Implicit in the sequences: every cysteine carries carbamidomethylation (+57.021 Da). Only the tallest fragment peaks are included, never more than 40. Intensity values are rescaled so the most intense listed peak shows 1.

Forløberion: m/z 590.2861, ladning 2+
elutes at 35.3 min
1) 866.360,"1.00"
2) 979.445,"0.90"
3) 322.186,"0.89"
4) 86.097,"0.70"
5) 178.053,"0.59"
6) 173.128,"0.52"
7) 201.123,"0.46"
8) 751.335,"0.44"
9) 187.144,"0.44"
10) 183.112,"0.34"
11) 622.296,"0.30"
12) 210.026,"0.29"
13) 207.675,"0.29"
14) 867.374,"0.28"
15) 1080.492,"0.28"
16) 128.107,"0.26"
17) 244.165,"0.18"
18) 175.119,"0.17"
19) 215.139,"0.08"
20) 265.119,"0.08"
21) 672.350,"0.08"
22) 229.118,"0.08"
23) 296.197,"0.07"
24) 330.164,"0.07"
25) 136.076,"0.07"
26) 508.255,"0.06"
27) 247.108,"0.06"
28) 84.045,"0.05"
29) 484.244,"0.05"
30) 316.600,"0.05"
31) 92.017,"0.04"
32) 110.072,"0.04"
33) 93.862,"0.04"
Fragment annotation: E-H2O immonium (84.05), L/I immonium (86.10), a_2 (173.13), y_1 (175.12), b_2-H2O (183.11), int TL-CO (187.14), b_2 (201.12), int TL (215.14), int LD (229.12), b_3-H2O (296.20), y_2 (322.19), int TLD (330.16), y_4 (508.26), y_5 (622.30), y_6 (751.34), y_7 (866.36), y_8 (979.45), y_9 (1080.49)
First choice: VTLDENADFR (99%)
Theoretical neutral mass: 1178.5568 Da | Bonds covered: 8 of 9 | Organism: Amycolatopsis mediterranei

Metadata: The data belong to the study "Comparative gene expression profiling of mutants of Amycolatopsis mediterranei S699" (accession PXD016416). Species: Amycolatopsis mediterranei S699. The sample: material: cells. The digestion used trypsin. What were the spectra measured on? Q Exactive.